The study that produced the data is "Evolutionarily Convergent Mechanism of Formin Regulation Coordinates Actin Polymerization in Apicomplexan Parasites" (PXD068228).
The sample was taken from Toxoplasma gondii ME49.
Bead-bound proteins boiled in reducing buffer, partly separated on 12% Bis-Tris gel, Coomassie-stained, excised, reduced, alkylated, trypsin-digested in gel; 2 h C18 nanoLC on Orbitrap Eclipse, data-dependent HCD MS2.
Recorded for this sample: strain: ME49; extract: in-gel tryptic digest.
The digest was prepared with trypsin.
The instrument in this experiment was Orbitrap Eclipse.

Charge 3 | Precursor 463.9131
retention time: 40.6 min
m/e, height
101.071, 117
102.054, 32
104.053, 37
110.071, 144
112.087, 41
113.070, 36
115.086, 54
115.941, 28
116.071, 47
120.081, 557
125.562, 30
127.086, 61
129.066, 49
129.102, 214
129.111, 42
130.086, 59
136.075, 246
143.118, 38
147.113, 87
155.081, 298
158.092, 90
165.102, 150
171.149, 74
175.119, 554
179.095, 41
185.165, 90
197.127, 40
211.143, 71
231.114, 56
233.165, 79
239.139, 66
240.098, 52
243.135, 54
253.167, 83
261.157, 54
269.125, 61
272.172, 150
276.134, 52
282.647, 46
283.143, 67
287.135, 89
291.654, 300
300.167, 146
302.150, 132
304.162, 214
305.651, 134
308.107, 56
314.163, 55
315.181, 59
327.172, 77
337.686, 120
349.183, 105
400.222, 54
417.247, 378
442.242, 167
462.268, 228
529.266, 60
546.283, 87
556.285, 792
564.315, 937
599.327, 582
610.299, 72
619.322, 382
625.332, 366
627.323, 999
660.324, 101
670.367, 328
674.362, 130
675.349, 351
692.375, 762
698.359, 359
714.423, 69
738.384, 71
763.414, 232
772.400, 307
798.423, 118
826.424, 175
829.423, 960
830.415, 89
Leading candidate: IRGDNAAQFLER (99%)
Modifications: none | Elemental formula: C59H96N20O19 | Calculated monoisotopic mass: 1388.7161 Da | Cleavages seen: 8 of 11 | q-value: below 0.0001 | Species: Toxoplasma gondii | Precursor neutral mass: 1388.717 Da | Residues the ladder does not order: I1-D4
Marked peaks: 627.323 (b6), 564.315 (y4), 556.285 (b5), 692.375 (y5), 599.327 (a6), 120.081 (Imm-F), 175.119 (y1), 417.247 (y3), 698.359 (b7), 675.349 (y5-NH3), 670.367 (a7), 763.414 (y6), 304.162 (y2), 826.424 (b8), 442.242 (b4), 305.651 (b6-NH3++), 674.362 (y5-H2O), 337.686 (y5-H2O++), 798.423 (a8), 101.071 (Imm-Q), 158.092 (y1-NH3), 287.135 (y2-NH3), 253.167 (b2-NH3), 610.299 (b6-NH3), 127.086 (b2-NH3++), 314.163 (b6++), 243.135 (internal-LE), 400.222 (y3-NH3), 276.134 (internal-QF), 112.087 (Imm-R-NH3), 102.054 (Imm-E)